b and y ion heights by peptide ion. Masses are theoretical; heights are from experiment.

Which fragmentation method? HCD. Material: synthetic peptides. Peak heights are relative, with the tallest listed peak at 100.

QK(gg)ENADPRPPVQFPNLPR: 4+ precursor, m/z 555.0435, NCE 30
175.119 3 y1
272.172 6 y2
298.679 34 y5 2+
371.204 3 b2
372.214 5 y6 2+
384.191 4 b9 3+
385.256 5 y3
400.680 6 b6 2+
436.243 1 y7 2+
499.299 18 y4
527.257 5 b8 2+
575.784 9 b9 2+
582.830 2 y10 2+
596.352 100 y5
614.289 2 b4
673.844 23 b11 2+
685.326 2 b5
709.407 72 y12 2+
737.873 17 b12 2+
743.420 22 y6
800.353 12 b6
811.408 3 b13 2+
871.478 4 y7
1164.652 2 y10

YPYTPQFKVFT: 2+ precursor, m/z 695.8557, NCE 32
120.066 8 y1
261.123 100 b2
267.134 36 y2
424.187 21 b3
433.742 16 y7 2+
484.266 10 y8 2+
494.297 17 y4
525.234 41 b4
614.324 12 y10 2+
636.327 7 b10 2+
641.366 15 y5
750.346 13 b6
866.477 63 y7
897.414 20 b7
967.525 22 y8
1025.509 20 b8
1124.578 12 b9
1130.588 10 y9

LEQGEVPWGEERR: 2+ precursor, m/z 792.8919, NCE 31
175.119 36 y1
243.134 15 b2
331.220 36 y2
371.193 12 b3
428.214 3 b4
460.263 16 y3
465.233 37 y7 2+
514.767 42 y8 2+
557.257 22 b5
579.289 2 y9 2+
589.305 2 y4
607.799 12 y10 2+
646.327 2 y5
656.325 18 b6
671.829 100 y11 2+
736.350 18 y12 2+
929.459 59 y7
1028.527 9 y8
1214.591 7 y10
1254.564 3 b11
1410.665 8 b12

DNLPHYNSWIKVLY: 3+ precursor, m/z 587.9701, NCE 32
182.081 57 y1
230.077 100 b2
295.165 17 y2
318.210 2 y5 2+
343.161 8 b3
394.234 2 y3
522.329 24 y4
577.273 3 b5
635.413 30 y5
661.848 10 y10 2+
710.375 25 y11 2+
734.373 10 b12 2+
740.336 6 b6
766.917 5 y12 2+
790.915 3 b13 2+
821.492 4 y6
854.379 6 b7
908.524 2 y7
941.411 8 b8
1022.567 2 y8
1127.490 5 b9
1185.630 3 y9
1240.575 10 b10